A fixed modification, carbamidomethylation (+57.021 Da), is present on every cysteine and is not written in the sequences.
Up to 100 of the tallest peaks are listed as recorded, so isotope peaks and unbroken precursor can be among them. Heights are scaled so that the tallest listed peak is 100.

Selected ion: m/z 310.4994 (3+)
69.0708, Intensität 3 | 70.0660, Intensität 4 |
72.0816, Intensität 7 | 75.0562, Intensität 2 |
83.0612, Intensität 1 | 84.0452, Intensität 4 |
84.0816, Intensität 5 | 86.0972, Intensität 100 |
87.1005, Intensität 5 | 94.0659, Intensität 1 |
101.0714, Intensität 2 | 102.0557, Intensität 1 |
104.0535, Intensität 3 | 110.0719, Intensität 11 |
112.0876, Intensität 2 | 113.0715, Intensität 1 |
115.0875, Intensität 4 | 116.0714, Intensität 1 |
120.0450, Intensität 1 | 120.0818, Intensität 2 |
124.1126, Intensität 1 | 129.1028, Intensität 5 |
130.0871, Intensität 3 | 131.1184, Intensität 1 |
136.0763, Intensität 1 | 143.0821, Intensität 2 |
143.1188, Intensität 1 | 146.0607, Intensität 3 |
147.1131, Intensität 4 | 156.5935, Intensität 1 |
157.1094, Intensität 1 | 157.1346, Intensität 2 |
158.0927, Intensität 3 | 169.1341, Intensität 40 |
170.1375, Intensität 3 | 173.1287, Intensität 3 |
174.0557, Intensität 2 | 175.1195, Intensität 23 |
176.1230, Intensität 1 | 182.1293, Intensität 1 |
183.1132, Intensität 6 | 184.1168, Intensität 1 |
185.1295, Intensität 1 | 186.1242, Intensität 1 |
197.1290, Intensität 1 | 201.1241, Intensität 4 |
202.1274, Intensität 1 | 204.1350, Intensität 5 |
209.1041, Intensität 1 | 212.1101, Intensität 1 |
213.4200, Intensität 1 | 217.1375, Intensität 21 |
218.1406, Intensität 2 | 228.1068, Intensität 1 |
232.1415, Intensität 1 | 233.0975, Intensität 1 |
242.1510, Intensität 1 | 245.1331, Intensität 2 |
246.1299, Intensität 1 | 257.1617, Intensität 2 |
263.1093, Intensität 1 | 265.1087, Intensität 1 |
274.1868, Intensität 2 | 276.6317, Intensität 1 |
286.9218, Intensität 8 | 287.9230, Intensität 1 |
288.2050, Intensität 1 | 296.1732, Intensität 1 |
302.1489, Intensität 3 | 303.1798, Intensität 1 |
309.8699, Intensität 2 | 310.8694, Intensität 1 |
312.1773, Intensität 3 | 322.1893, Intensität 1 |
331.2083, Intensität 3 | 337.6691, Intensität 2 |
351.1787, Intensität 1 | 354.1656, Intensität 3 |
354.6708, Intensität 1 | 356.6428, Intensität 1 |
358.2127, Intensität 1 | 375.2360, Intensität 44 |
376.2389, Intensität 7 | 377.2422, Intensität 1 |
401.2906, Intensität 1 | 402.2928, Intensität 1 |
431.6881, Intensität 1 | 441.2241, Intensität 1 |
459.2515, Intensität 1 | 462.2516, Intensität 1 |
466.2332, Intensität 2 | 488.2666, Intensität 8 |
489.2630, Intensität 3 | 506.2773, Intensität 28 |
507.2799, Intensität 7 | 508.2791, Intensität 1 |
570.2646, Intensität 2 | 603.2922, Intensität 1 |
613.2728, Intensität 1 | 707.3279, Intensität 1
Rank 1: LAAAHFDGK
ID confidence: near certain, 99%
Mods: none
Elemental formula: C42H64N12O12
Calculated monoisotopic mass: 928.4767 Da
Cleavages seen: 6 of 8
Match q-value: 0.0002
Source protein: NmrA-like family domain-containing protein 1 (NMRAL1, Q9HBL8)
Protein positions: 125-133
Organism: Homo sapiens
Order not fixed by the main ion series: L1-A2, F6-D7
Assignments:
84.0816,imm. K-NH3
86.0972,imm. L/I
87.1005,imm. L/I isotope
110.0719,imm. H
120.0818,imm. F
129.1028,y1-H2O
130.0871,y1-NH3
147.1131,y1
157.1346,a2
185.1295,b2
186.1242,y2-H2O
204.1350,y2
302.1489,y5^2
337.6691,y6^2
351.1787,internal AAAH
466.2332,y4
603.2922,y5

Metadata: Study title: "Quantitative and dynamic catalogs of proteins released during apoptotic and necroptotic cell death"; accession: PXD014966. organism=Homo sapiens. Recorded for this sample: time: 1 h; method: label-free. Digested with trypsin. Fragmentation technique: HCD.